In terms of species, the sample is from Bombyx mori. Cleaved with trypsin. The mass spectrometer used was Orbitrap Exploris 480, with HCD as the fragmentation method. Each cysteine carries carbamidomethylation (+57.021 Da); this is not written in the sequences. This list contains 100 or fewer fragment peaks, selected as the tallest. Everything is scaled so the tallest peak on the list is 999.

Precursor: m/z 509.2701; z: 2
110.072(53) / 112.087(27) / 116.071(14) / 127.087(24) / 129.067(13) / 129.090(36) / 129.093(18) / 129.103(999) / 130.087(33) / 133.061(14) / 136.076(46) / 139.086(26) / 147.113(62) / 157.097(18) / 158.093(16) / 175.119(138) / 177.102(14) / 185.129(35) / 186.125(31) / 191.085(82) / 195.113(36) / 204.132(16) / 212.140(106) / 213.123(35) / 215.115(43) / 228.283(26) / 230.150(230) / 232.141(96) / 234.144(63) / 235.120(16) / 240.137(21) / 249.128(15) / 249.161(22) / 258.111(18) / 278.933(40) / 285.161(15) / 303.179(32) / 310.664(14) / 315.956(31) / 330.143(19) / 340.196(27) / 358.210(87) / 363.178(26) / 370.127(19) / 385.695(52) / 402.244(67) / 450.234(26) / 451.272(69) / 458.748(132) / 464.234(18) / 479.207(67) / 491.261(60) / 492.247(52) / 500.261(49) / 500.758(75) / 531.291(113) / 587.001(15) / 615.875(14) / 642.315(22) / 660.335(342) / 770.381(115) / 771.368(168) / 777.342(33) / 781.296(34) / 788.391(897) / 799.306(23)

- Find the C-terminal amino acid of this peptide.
  Residue: arginine (R).

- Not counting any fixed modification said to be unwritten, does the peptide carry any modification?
  Nope.

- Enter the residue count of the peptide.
  A total of 8 residues.

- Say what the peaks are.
  112.087 -> immonium R-NH3 | 158.093 -> y1-NH3 | 175.119 -> y1 | 212.140 -> b2-H2O | 213.123 -> b2-NH3 | 230.150 -> b2 | 258.111 -> QE internal | 303.179 -> y2 | 340.196 -> b3-H2O | 358.210 -> b3 | 385.695 -> y6-H2O^2 | 402.244 -> y3 | 450.234 -> y7-NH3^2 | 458.748 -> y7^2 | 500.261 -> p-H2O^2 | 500.758 -> p-NH3^2 | 531.291 -> y4 | 642.315 -> y5-H2O | 660.335 -> y5 | 770.381 -> y6-H2O | 771.368 -> y6-NH3 | 788.391 -> y6

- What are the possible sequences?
  TKQEEVQR
Estimated probability: 99%

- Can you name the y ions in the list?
  y1, y2, y3, y4, y5, y6 and y7.

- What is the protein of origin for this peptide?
  Moesin/ezrin/radixin homolog 1 (A0A8R1WN82), residues 419 to 426; the same sequence is also encoded elsewhere (other genes: 1).

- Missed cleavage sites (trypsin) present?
  No cut occurred after K2, so the count is 1.